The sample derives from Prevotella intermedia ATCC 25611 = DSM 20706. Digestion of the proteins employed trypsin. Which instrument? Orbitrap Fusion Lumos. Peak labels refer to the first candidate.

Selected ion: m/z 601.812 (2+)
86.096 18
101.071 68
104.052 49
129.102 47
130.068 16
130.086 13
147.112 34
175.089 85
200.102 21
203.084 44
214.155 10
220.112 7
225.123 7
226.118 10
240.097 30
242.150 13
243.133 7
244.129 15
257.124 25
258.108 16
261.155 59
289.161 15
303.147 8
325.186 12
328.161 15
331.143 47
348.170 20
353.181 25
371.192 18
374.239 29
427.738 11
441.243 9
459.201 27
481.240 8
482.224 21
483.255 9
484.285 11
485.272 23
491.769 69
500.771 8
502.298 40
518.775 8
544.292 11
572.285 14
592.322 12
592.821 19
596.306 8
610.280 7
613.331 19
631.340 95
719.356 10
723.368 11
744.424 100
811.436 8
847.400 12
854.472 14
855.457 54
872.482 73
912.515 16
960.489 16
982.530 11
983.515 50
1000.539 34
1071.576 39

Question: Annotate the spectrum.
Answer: 147.112 y1 | 261.155 y2 | 374.239 y3 | 502.298 y4 | 631.340 y5 | 744.424 y6 | 872.482 y7 | 1000.539 y8 | 500.771 y8^2 | 1071.576 y9 | 203.084 b2 | 331.143 b3 | 459.201 b4 | 572.285 b5 | 129.102 y1-H2O | 130.086 y1-NH3 | 244.129 y2-NH3 | 484.285 y4-H2O | 485.272 y4-NH3 | 613.331 y5-H2O | 854.472 y7-H2O | 855.457 y7-NH3 | 427.738 y7-H2O^2 | 982.530 y8-H2O | 983.515 y8-NH3 | 491.769 y8-H2O^2 | 175.089 a2 | 303.147 a3 | 544.292 a5 | 200.102 AQ internal | 214.155 QI-CO internal | 225.123 IE-H2O internal | 240.097 EQ-H2O internal | 242.150 QI internal | 243.133 IE internal | 257.124 QQ internal | 258.108 EQ internal | 328.161 AQQ internal | 353.181 QIE-H2O internal | 371.192 QIE internal | 441.243 AQQI internal | 86.096 imm. L/I | 101.071 imm. Q | 104.052 imm. M

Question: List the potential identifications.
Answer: MAQQIEQLNK - firm

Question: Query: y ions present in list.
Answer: y1, y2, y3, y4, y5, y6, y7, y8 and y9.

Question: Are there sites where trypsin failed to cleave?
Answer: No missed cleavages.

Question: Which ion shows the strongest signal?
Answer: mz=744.424; ion=y6; description=the last 6 residues (IEQLNK), charge 1+

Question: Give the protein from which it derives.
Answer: Gliding motility protein GldL (gldL, A0A1P8JJC8), residues 229 to 238; number of other genes with the same peptide: 9.